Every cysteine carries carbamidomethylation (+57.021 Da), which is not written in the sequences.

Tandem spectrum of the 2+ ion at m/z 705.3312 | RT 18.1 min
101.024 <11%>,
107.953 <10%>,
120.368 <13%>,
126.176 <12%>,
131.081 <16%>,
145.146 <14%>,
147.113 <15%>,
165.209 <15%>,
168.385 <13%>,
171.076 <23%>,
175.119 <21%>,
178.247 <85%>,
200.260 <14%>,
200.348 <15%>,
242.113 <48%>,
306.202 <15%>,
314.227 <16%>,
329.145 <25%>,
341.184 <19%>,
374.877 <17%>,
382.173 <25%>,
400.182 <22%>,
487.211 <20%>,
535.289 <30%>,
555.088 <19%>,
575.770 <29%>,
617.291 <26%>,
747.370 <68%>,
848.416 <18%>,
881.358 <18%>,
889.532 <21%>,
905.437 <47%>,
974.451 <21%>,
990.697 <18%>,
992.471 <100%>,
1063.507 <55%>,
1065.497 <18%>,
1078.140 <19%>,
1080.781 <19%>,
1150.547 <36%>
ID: GTTSASGTPDKMEK
Probability correct: 99%
Elemental formula: C56H96N16O24S
Calculated monoisotopic mass: 1408.6504 Da
Error: -1.8 ppm
Matched intensity: 57%
Bond coverage: 8 of 13
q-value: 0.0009
Protein: Chitobiase (CTM62_02560, A0A2D3L8N8)
Measured neutral mass: 1408.648 Da
Order not shown by the fragments: G1-T3, P9-D10, K11-E13
Peaks accounted for:
992.471 → y9
747.370 → y6
1063.507 → y10
242.113 → b3-18
905.437 → y8
1150.547 → y11
535.289 → y4
575.770 → y11^2
617.291 → y12-18^2
329.145 → b4-18
400.182 → b5-18
974.451 → y9-18
487.211 → b6-18
341.184 → int. PDK
848.416 → y7
131.081 → a2
147.113 → y1

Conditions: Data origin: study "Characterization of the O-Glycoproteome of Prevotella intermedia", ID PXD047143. The sample comes from Prevotella intermedia ATCC 25611 = DSM 20706. Conditions of this sample: strain: ATCC 25611. Digestion: trypsin. Instrument used: Orbitrap Fusion Lumos.